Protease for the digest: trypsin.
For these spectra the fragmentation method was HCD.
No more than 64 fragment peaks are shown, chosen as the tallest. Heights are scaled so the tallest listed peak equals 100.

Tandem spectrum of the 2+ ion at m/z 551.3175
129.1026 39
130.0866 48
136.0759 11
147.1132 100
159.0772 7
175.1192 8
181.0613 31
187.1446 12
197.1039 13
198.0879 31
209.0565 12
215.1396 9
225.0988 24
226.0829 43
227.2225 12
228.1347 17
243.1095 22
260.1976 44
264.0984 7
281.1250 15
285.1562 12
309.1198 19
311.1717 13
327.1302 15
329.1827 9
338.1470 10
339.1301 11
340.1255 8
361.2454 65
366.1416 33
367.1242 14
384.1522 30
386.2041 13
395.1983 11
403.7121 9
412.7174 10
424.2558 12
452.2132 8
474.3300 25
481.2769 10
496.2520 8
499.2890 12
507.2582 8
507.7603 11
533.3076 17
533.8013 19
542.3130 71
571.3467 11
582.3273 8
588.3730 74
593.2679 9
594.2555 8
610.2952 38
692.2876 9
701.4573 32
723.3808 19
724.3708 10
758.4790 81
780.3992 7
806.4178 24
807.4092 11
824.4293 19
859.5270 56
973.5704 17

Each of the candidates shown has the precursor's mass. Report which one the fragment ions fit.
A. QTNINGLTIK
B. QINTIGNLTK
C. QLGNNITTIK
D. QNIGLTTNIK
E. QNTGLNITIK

The answer is E, QNTGLNITIK. Looking at matched b and y ions, we get 6 for A, 3 for B, 4 for C, 5 for D and 10 for E.

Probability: 0.99
Peak labels: y(1) 147.1132 | y(7) 758.4790 | y(5) 588.3730 | p-H2O++ 542.3130 | y(3) 361.2454 | y(8) 859.5270 | y(1)-NH3 130.0866 | y(2) 260.1976 | b(2)-NH3 226.0829 | y(1)-H2O 129.1026 | b(6)-H2O 610.2952 | y(6) 701.4573 | b(4)-NH3 384.1522 | y(4) 474.3300 | b(2)-H2O 225.0988 | b(2) 243.1095 | b(7)-H2O 723.3808 | b(8)-H2O 824.4293 | y(9) 973.5704 | int. LN 228.1347 | b(3)-NH3 327.1302 | int. NIT-H2O 311.1717 | int. NTGL 386.2041 | int. IT-CO 187.1446 | int. GLN 285.1562 | y(5)-NH3 571.3467 | b(7)-NH3 724.3708 | int. NIT 329.1827 | int. IT 215.1396 | b(5)-H2O 496.2520 | int. TG 159.0772